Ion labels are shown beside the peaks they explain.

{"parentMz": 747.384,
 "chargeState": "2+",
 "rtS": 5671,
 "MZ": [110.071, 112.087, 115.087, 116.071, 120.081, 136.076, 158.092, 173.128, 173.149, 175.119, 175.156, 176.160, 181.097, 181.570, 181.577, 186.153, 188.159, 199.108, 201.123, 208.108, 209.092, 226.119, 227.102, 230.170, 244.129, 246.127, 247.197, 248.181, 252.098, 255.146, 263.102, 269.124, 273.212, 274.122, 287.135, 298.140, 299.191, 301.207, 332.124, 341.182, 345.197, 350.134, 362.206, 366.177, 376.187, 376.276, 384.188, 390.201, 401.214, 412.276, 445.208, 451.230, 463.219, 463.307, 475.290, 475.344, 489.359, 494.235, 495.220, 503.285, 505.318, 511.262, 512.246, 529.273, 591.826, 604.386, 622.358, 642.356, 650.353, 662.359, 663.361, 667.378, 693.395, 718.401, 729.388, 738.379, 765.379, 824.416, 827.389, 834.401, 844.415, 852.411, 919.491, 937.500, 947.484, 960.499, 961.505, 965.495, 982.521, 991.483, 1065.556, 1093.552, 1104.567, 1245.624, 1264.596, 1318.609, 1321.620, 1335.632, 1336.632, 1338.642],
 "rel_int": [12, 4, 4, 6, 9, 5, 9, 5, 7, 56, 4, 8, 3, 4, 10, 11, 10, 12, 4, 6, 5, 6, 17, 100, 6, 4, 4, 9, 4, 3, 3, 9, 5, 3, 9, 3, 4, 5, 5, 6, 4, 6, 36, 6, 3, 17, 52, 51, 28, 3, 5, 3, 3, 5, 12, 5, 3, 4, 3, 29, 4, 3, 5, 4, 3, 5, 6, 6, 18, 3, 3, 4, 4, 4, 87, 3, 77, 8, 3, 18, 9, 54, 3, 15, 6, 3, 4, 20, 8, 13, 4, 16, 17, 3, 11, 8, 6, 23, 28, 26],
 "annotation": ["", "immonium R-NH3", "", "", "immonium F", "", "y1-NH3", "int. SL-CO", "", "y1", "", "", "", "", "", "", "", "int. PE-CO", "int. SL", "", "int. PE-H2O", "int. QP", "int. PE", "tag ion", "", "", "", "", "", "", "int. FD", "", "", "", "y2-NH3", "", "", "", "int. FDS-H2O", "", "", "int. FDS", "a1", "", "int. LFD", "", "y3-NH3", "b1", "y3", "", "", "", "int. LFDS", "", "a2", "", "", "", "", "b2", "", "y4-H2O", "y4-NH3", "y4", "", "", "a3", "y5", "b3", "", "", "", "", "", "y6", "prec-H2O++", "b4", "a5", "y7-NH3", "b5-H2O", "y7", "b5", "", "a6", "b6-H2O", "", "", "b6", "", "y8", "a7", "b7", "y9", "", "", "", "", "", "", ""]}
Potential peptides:
1. (+229.16)-C(+57.02)LFDSLQPER, 0.99
Modified residues: a TMT 6/10/11-plex tag on the N-terminus and carbamidomethylation on C1
Chemical formula: C62[13C]4H105N16[15N]O20S
Monoisotopic mass: 1492.7547 Da
Explained intensity: 70%
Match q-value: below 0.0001
Observed mass: 1492.753 Da

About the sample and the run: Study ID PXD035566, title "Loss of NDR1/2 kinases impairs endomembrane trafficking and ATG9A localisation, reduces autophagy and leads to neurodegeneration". The origin of the sample is Mus musculus. Sample conditions: strain: C57BL/6J background; material: hippocampus; time: postnatal day 20; extract: total proteome (phospho-enrichment flow-through), high-pH reversed-phase fraction; tmt mix: 5 control and 5 Ndr1/2 double knockout hippocampi; fraction: high-pH fraction 4. The digesting enzyme was trypsin. Spectra were recorded on Orbitrap Eclipse using HCD fragmentation.